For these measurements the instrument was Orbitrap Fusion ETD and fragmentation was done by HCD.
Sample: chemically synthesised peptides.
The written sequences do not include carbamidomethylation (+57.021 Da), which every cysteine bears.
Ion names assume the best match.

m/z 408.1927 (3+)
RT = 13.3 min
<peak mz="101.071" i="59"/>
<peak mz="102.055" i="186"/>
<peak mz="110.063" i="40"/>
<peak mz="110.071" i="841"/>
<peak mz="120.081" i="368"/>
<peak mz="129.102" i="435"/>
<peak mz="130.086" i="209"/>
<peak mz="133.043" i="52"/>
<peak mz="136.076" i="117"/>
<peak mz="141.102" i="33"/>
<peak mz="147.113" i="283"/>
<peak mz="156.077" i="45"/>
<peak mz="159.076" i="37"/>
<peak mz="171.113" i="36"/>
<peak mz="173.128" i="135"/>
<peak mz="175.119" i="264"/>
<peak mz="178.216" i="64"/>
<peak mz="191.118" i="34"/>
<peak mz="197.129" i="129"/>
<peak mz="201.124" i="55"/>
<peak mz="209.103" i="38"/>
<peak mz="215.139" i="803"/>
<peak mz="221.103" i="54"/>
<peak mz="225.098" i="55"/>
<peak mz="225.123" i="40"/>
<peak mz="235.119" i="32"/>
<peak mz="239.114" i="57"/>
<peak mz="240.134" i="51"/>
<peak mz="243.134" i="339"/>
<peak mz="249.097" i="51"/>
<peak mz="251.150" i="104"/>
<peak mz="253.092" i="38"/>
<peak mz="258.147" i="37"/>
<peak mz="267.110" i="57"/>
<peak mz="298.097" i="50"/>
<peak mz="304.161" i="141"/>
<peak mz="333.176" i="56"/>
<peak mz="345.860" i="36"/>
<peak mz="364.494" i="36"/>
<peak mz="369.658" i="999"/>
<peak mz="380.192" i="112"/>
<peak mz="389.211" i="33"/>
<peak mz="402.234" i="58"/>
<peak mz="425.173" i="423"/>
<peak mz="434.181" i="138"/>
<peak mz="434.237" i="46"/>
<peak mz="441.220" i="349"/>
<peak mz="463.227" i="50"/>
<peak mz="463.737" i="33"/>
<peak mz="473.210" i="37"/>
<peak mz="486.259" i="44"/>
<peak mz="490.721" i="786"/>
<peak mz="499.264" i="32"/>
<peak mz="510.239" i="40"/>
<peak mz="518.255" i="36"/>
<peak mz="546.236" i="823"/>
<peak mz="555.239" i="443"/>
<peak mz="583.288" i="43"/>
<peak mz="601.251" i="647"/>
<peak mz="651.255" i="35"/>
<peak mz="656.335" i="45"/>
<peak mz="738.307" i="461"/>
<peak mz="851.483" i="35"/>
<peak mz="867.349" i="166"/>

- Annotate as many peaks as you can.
  175.12 y1 +R, 304.16 y2 +E, 441.22 y3 +H, 601.25 y4 +C, 738.31 y5 +H, 369.66 y5^2+, 867.35 y6 +E, 434.18 y6^2+, 490.72 y7^2+ +L, 555.24 y8^2+ +E, 243.13 b2 +LE, 425.17 y6-H2O^2+, 546.24 y8-H2O^2+, 225.12 b2-H2O, 215.14 a2, 239.11 internal-EH-CO, 249.10 internal-EH-H2O, 267.11 internal-EH, 298.10 internal-HC, 380.19 internal-LEH, 102.06 immonium E, 110.07 immonium H, 133.04 immonium C(cam)

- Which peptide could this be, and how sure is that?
  LELEHCHER [confident, 99%]

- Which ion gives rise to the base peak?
  The peak at m/z 369.658 is assigned to y5^2+, which represents the last 5 residues (HCHER), charge 2+.

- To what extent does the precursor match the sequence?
  The theoretical m/z is 408.1926, which gives an error of +0.2 ppm.

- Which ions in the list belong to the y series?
  y1, y2, y3, y4, y5, y6, y7 and y8.